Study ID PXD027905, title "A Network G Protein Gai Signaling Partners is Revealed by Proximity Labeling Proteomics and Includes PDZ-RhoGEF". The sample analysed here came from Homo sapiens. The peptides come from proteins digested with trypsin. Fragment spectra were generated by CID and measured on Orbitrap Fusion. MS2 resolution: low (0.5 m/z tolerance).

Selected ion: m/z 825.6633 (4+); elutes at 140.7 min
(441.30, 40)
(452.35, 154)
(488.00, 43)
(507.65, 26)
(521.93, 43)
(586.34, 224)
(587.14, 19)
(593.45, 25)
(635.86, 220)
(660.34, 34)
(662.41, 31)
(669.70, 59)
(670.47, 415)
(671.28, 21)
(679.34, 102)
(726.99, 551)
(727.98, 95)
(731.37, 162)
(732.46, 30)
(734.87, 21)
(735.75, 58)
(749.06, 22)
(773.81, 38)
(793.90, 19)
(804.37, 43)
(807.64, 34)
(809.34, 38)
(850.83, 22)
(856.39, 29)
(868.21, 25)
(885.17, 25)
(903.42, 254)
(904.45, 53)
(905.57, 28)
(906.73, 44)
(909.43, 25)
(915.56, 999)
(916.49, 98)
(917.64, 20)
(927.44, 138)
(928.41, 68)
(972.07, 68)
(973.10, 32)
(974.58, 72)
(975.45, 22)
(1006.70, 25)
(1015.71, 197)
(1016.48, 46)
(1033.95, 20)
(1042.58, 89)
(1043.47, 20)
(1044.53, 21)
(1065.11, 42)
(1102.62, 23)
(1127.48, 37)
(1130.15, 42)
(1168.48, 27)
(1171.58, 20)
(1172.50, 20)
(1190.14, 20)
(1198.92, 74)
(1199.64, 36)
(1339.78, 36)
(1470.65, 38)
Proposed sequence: [+229.1629]-AEVMAPDVEVSLPSVETDVQAPGSMLDGAR 90%
Mods: a TMT 6/10/11-plex tag on the N-terminus
Theoretical neutral mass: 3298.6264 Da
Precursor mass error: -0.7 ppm
Intensity explained: 54%
Backbone bonds with an ion: 12 of 29
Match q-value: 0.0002
Protein's organism: Homo sapiens
Order taken from the database: A1-M4, P6-V8, P13-V15, E16-V19, P22-S24, M25-R30
Ions assigned: y6 662.41; y9 903.42; y9 2+ 452.35; y10 974.58; y11 1102.62; y15 2+ 773.81; y18 2+ 915.56; y19 2+ 972.07; y20 2+ 1015.71; y21 2+ 1065.11; b4 660.34; b5 731.37; b8 1042.58; b9 1171.58; b9 2+ 586.34; b10 2+ 635.86; b11 2+ 679.34; b12 1470.65; b11-H2O 1339.78; b5 M+1 732.46; y9 M+1 904.45; y10 M+1 975.45; b8 M+1 1043.47